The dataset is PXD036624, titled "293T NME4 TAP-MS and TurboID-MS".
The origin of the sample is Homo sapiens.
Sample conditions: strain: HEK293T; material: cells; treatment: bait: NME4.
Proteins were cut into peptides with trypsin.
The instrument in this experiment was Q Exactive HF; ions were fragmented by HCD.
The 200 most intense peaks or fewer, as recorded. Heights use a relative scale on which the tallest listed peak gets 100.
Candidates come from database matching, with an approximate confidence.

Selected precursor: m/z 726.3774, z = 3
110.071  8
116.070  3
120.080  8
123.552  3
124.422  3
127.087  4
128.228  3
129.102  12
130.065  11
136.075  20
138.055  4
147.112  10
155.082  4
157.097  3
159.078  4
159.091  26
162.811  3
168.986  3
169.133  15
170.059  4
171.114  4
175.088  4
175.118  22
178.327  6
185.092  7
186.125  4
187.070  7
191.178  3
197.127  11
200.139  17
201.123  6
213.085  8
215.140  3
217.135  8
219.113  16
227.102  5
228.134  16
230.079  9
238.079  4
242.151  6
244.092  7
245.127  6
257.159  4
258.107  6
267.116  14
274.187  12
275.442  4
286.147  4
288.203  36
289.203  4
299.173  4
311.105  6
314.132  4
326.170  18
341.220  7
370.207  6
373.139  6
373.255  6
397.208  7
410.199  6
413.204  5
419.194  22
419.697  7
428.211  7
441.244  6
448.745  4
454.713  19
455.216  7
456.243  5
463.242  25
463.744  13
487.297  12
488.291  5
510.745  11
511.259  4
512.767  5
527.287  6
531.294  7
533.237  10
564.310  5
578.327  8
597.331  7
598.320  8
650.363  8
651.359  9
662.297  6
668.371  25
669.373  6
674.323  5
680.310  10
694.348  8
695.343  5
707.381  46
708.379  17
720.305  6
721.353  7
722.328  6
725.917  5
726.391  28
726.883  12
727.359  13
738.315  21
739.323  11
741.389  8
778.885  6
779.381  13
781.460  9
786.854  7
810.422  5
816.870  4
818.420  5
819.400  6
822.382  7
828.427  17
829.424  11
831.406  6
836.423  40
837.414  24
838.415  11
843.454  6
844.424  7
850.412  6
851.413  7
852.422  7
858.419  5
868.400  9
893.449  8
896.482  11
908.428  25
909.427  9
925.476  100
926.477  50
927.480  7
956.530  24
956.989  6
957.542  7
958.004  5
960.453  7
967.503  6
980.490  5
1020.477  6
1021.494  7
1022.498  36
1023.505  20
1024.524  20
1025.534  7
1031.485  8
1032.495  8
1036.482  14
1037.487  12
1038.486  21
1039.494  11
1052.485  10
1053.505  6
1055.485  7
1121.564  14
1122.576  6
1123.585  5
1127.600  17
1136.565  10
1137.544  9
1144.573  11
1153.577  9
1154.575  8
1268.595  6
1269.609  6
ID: NIIQQAIDAGEVPSYNAFVK (0.99)
Elemental formula: C98H153N25O31 | Precursor error: -2.8 ppm | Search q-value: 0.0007 | Protein: DnaJ homolog subfamily C member 9 (DNAJC9, Q8WXX5) | Position in protein: 161-180 | Taxon: Homo sapiens | Observed mass: 2176.110 Da | Residues the ladder does not order: N1-I2, N16-A17, F18-V19
Labelled peaks:
120.08 immonium F
129.10 y1-H2O
136.08 immonium Y
147.11 y1
197.13 y3²⁺
200.14 a2
228.13 b2
244.09 internal DAG
258.11 internal AGE
326.17 internal EVP
341.22 b3
370.21 internal IQQ
413.20 internal EVPS
428.21 internal QAID
441.24 internal IQQA
463.24 y8²⁺
463.74 y8²⁺ iso1
512.77 y9²⁺
533.24 internal PSYNA
578.33 y5
597.33 b5
650.36 b6-H2O
668.37 b6
669.37 b6 iso1
741.39 y6
781.46 b7
810.42 y7-H2O
828.43 y7
829.42 y7 iso1
896.48 b8
925.48 y8
926.48 y8 iso1
927.48 y8 iso2
967.50 b9
1024.52 b10
1025.53 b10 iso1
1136.57 b11-NH3
1153.58 b11
1154.58 b11 iso1
Another precursor seems to contribute: YM[Oxidation]SSGPVVAM[Oxidation]VWEGYNVVR [z=3] - y1 175.12, y2 274.19, b2 311.11, y3 373.26, y4 487.30, y6 707.38, b7 738.32, y7 836.42, y8 1022.50, y9 1121.56